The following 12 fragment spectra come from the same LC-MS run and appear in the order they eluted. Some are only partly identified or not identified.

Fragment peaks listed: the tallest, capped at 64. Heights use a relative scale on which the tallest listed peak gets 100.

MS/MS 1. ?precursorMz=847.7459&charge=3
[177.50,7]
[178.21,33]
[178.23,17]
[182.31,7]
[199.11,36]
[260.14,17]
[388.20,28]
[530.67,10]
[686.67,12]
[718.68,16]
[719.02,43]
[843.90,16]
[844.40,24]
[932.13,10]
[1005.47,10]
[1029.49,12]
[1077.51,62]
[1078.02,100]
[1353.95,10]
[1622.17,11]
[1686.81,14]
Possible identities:
- MKQPPATTPPFK(gg)THC(cam)QEAETK [weak]
Ions assigned: 260.14 (b2); 388.20 (b3); 718.68 (y18+++); 843.90 (y13++); 844.40 (y13++ isotope); 1077.51 (y18++); 1078.02 (y18++ isotope); 1686.81 (y13)

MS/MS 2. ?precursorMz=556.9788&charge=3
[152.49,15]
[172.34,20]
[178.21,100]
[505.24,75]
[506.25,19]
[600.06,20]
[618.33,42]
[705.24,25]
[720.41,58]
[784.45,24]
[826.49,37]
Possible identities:
- TQARPVGVK(gg)IPTC(cam)K [strong]
Modified residues: a diglycine remnant of ubiquitin on K9 and carbamidomethylation on C13
Formula: C71H125N23O21S
Mass error: +0.3 ppm
Ions assigned: 505.24 (y4); 618.33 (y5); 720.41 (y12++); 784.45 (y13++)

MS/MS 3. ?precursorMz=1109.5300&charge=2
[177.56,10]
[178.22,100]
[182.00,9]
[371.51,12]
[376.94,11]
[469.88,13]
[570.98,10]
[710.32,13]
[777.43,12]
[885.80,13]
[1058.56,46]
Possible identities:
- SYLMTNYESAPPSPQYK(gg)K [weak]
- SYLMTNYESAPPSPQYKK(gg) [very weak]
Ions assigned under the best match: 710.32 (b6); 777.43 (y5); 1058.56 (y8)

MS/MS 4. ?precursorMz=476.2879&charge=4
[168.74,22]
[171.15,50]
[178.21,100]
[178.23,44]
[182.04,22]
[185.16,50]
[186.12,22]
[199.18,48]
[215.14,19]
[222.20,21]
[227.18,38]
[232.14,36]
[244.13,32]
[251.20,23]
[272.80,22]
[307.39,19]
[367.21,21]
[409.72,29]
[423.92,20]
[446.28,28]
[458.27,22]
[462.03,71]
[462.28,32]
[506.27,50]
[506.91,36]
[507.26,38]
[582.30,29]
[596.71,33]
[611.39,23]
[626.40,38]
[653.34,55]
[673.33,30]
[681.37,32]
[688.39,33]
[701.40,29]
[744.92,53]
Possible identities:
- RQPEAVHLLDKILKK(gg) [very weak]
- RQPEAVHLLDK(gg)ILKK [very weak]
- RQPEAVHLLDKILK(gg)K [very weak]
Ions assigned under the best match: 244.13 (y1-NH3); 409.72 (b7++); 582.30 (b5); 611.39 (y9++); 681.37 (b6)

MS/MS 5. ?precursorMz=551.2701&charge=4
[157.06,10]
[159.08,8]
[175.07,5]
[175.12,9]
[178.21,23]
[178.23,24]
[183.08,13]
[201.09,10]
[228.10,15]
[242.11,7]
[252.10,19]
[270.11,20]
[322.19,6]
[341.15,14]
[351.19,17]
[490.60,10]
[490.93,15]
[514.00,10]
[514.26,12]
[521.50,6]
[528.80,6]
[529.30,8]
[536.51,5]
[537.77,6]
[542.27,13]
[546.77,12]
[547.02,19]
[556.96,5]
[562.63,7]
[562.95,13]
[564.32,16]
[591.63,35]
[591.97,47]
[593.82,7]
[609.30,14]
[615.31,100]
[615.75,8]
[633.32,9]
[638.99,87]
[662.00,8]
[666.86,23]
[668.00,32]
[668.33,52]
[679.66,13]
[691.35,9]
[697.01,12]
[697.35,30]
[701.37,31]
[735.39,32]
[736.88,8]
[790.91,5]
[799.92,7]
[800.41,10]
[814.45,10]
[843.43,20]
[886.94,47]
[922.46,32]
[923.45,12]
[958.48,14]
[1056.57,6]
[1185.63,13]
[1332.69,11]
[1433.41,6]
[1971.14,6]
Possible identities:
- (ac)-ASSAASSEHFEK(gg)LHEIFR [very strong]
Modified residues: acetylation on the N-terminus and a diglycine remnant of ubiquitin on K12
Formula: C96H144N28O32
Mass error: +0.5 ppm
Ions assigned: 157.06 (int. SS-H2O); 159.08 (int. SA); 175.07 (int. SS); 175.12 (y1); 183.08 (b2-H2O); 201.09 (b2); 270.11 (b3-H2O); 322.19 (y2); 341.15 (b4-H2O); 351.19 (y5++); 490.60 (y10+++); 490.93 (y10+++ isotope); 528.80 (y7++); 546.77 (precursor-H2O++++); 547.02 (precursor-NH3++++); 564.32 (y4); 591.63 (y13+++); 591.97 (y13+++ isotope); 615.31 (y14+++); 638.99 (y15+++); 666.86 (y9++); 668.00 (y16+++); 668.33 (y16+++ isotope); 697.01 (y17+++); 701.37 (y5); 735.39 (y10++); 790.91 (y11-H2O++); 814.45 (y6); 843.43 (y12++); 886.94 (y13++); 922.46 (y14++); 1185.63 (y8); 1332.69 (y9)

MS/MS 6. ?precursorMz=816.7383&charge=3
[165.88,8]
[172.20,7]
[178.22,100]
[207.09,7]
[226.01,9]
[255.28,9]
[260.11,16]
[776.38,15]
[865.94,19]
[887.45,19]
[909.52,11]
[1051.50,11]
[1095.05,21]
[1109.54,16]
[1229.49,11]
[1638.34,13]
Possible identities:
- VC(cam)ASEKPPK(gg)DLGYIYFYQR [weak]
Ions assigned: 260.11 (b2); 776.38 (y5); 887.45 (y13++); 1095.05 (y17++); 1109.54 (y8)

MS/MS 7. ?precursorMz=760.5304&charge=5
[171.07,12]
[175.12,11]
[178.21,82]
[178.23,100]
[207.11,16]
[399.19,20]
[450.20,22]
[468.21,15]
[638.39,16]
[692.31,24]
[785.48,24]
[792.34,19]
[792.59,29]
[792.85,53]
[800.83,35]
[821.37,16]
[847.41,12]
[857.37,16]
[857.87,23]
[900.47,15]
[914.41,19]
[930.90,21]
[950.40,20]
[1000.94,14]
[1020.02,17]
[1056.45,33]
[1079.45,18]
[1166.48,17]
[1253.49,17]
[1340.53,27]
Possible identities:
- (pyro)-QSVTSFPDADAFHHQVHDDDLLSSSEEEC(cam)K(gg)DR [strong]
Modified residues: cyclisation to pyroglutamate on the N-terminus, carbamidomethylation on C29 and a diglycine remnant of ubiquitin on K30
Formula: C158H232N46O62S
Mass error: +0.5 ppm
Ions assigned: 171.07 (a2); 175.12 (y1); 399.19 (b4); 468.21 (b5-H2O); 692.31 (y4); 821.37 (y5); 950.40 (y6); 1079.45 (y7); 1166.48 (y8); 1253.49 (y9); 1340.53 (y10)

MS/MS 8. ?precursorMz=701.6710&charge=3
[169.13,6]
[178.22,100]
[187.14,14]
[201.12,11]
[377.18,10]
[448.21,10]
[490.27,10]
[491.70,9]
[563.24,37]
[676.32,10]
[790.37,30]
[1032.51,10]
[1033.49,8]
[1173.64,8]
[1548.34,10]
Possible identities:
- EPVSLEEWTK(gg)NIDSEGR [strong]
Modified residues: a diglycine remnant of ubiquitin on K10
Formula: C89H139N25O34
Mass error: -0.2 ppm
Ions assigned: 448.21 (y4); 563.24 (y5); 790.37 (y7); 1032.51 (y8)

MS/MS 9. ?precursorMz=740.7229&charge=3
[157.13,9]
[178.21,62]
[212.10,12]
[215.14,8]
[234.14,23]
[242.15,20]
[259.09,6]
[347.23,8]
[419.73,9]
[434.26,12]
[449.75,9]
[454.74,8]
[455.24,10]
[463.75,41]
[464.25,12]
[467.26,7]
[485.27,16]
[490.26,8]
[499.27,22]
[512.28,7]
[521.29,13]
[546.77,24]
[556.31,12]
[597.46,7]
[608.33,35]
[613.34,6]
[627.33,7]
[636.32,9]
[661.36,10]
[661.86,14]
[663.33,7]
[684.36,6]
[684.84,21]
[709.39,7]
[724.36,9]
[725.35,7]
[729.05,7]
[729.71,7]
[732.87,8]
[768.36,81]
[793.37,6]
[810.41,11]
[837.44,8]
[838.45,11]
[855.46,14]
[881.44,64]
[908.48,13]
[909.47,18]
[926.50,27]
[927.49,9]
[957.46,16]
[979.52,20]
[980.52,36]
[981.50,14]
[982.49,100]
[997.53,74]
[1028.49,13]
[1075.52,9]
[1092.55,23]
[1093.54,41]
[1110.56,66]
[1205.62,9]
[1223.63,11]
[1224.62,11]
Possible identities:
- QK(gg)LEELAALQTLC(cam)SSSISK [very strong]
Modified residues: a diglycine remnant of ubiquitin on K2 and carbamidomethylation on C13
Formula: C93H162N26O34S
Mass error: +0.1 ppm
Ions assigned: 215.14 (int. TL); 234.14 (y2); 242.15 (int. LQ); 259.09 (int. EE); 347.23 (y3); 434.26 (y4); 454.74 (b7-H2O++); 463.75 (b7++); 467.26 (b3-NH3); 485.27 (int. K(gg)LE); 490.26 (b8-H2O++); 499.27 (b8++); 521.29 (y5); 546.77 (y10-H2O++); 608.33 (y6); 613.34 (b4); 661.36 (b11-H2O++); 661.86 (b11-NH3++); 724.36 (b5-H2O); 725.35 (b5-NH3); 768.36 (y7); 837.44 (b6-H2O); 855.46 (b6); 881.44 (y8); 908.48 (b7-H2O); 909.47 (b7-NH3); 926.50 (b7); 979.52 (b8-H2O); 982.49 (y9); 997.53 (b8); 1205.62 (y11-H2O); 1223.63 (y11); 1224.62 (y11 isotope)

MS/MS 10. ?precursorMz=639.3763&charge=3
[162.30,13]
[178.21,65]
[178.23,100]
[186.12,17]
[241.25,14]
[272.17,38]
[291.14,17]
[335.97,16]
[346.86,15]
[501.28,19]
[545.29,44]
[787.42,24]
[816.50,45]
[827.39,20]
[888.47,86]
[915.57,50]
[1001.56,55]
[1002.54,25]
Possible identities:
- KFGIVLSAVITK(gg)SWPR [strong]
Modified residues: a diglycine remnant of ubiquitin on K12
Formula: C90H146N24O22
Mass error: +1.4 ppm
Ions assigned: 272.17 (y2); 501.28 (y7++); 545.29 (y4); 787.42 (y5); 816.50 (b8); 888.47 (y6); 915.57 (b9); 1001.56 (y7)

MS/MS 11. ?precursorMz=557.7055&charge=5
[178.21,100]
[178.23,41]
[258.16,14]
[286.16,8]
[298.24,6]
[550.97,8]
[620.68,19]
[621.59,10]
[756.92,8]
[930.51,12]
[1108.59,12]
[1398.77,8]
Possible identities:
- WVPSLNEVPLHYLKPNSFVK(gg)FR [weak]
Ions assigned: 258.16 (a2); 286.16 (b2); 620.68 (y14+++); 756.92 (y11++); 930.51 (y14++); 1108.59 (y8)

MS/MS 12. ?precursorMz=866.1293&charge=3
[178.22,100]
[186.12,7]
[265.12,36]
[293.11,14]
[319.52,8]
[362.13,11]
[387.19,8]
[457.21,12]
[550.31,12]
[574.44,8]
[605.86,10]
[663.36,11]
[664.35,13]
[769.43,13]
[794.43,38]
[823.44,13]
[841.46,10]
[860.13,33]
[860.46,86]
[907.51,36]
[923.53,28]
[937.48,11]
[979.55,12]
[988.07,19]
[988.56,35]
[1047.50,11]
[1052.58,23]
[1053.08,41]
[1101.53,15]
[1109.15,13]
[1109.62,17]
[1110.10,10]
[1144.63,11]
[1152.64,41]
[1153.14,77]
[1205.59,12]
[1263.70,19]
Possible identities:
- EYSLEEVKELLNK(gg)LMLMSGKK [strong]
Modified residues: a diglycine remnant of ubiquitin on K13
Formula: C114H194N28O36S2
Mass error: +0.3 ppm
Ions assigned: 186.12 (int. GK); 265.12 (a2); 293.11 (b2); 362.13 (b3-H2O); 550.31 (y5); 794.43 (y7); 860.13 (precursor-H2O+++); 860.46 (precursor-NH3+++); 907.51 (y8); 923.53 (y15++); 979.55 (y16-NH3++); 988.07 (y16++); 988.56 (y16++ isotope); 1052.58 (y17++); 1053.08 (y17++ isotope); 1152.64 (y19++); 1153.14 (y19++ isotope); 1263.70 (y10)

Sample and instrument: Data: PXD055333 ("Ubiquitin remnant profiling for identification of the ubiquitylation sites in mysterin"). The sample was taken from Homo sapiens. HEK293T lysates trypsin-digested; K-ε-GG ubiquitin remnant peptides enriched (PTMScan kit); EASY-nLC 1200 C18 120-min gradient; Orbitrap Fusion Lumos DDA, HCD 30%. The sample: strain: HEK293T; material: cells; genotype: mysterin wild type overexpression; extract: K-ε-GG ubiquitin remnant peptide enrichment. The protein sample was treated with trypsin for digestion. The peptide ions were fragmented by HCD; the mass spectrometer was Orbitrap Fusion Lumos.